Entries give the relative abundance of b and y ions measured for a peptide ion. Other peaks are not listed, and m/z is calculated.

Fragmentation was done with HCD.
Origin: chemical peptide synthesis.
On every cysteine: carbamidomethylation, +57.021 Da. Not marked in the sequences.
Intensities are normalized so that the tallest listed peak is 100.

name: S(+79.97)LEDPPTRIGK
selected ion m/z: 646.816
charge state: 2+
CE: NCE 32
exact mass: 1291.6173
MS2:
	147.113  1 "y1"
	204.134  2 "y2"
	281.090  4 "b2"
	317.218  1 "y3"
	336.214  2 "y6++"
	384.740  51 "y7++"
	410.132  4 "b3"
	442.253  3 "y8++"
	473.319  1 "y4"
	506.775  2 "y9++"
	563.317  1 "y10++"
	574.367  2 "y5"
	671.420  16 "y6"
	768.473  100 "y7"
	883.500  10 "y8"
	1012.542  3 "y9"

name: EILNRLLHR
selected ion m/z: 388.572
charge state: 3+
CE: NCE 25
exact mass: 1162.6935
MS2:
	156.593  1 "y2++"
	175.119  7 "y1"
	243.134  1 "b2"
	312.178  14 "y2"
	347.727  7 "y5++"
	404.749  57 "y6++"
	425.262  9 "y3"
	461.291  100 "y7++"
	517.833  5 "y8++"
	538.346  3 "y4"

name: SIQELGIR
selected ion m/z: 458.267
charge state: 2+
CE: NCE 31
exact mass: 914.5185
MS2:
	175.119  12 "y1"
	201.123  13 "b2"
	229.658  3 "y4++"
	288.203  3 "y2"
	329.182  4 "b3"
	345.224  26 "y3"
	458.225  2 "b4"
	458.309  33 "y4"
	587.351  37 "y5"
	715.410  100 "y6"

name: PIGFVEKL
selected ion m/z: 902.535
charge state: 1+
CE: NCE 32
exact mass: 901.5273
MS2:
	211.144  26 "b2"
	260.197  25 "y2"
	268.166  55 "b3"
	389.239  17 "y3"
	415.234  100 "b4"
	488.308  17 "y4"
	514.302  49 "b5"
	635.376  7 "y5"
	643.345  37 "b6"
	692.398  28 "y6"
	771.440  30 "b7"
	805.482  9 "y7"

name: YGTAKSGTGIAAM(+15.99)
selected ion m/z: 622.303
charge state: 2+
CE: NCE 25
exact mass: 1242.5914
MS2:
	166.053  100 "y1"
	221.092  5 "b2"
	237.090  86 "y2"
	308.127  49 "y3"
	322.140  5 "b3"
	393.177  4 "b4"
	421.212  3 "y4"
	468.743  6 "b10++"
	478.233  4 "y5"
	504.261  17 "b11++"
	512.261  5 "y11++"
	521.272  5 "b5"
	539.780  7 "b12++"
	540.771  1 "y12++"
	579.281  2 "y6"
	608.304  3 "b6"
	636.302  2 "y7"
	665.325  2 "b7"
	723.334  4 "y8"
	766.373  4 "b8"
	823.394  5 "b9"
	851.429  5 "y9"
	922.466  5 "y10"
	936.479  30 "b10"
	1007.516  33 "b11"
	1023.514  2 "y11"
	1078.553  31 "b12"
	1080.535  3 "y12"

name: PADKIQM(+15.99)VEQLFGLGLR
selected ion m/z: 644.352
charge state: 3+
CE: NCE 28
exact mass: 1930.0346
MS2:
	169.097  8 "b2"
	175.119  6 "y1"
	284.124  5 "b3"
	288.203  2 "y2"
	331.703  4 "y6++"
	345.224  16 "y3"
	400.702  14 "b7++"
	412.219  7 "b4"
	450.236  14 "b8++"
	452.274  1 "y8++"
	458.309  9 "y4"
	514.758  25 "b9++"
	515.330  68 "y5"
	525.303  7 "b5"
	578.787  48 "b10++"
	635.329  23 "b11++"
	653.362  13 "b6"
	662.398  100 "y6"
	703.877  2 "y12++"
	708.863  5 "b12++"
	775.482  47 "y7"
	800.397  9 "b7"
	881.980  12 "y15++"
	899.466  9 "b8"
	903.541  48 "y8"
	917.498  21 "y16++"
	1028.508  10 "b9"
	1032.584  24 "y9"
	1131.652  5 "y10"
	1156.567  6 "b10"
	1269.651  2 "b11"
	1278.688  2 "y11"

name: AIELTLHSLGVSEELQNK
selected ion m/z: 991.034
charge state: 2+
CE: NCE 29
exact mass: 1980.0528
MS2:
	147.113  29 "y1"
	185.128  29 "b2"
	261.156  79 "y2"
	314.171  64 "b3"
	389.214  50 "y3"
	502.298  50 "y4"
	528.303  43 "b5"
	631.341  36 "y5"
	778.446  57 "b7"
	847.416  57 "y7"
	865.478  50 "b8"
	1003.505  86 "y9"
	1116.589  64 "y10"
	1134.652  43 "b11"
	1203.622  79 "y11"
	1340.680  100 "y12"
	1479.769  36 "b14"
	1554.812  36 "y14"
	1592.853  64 "b15"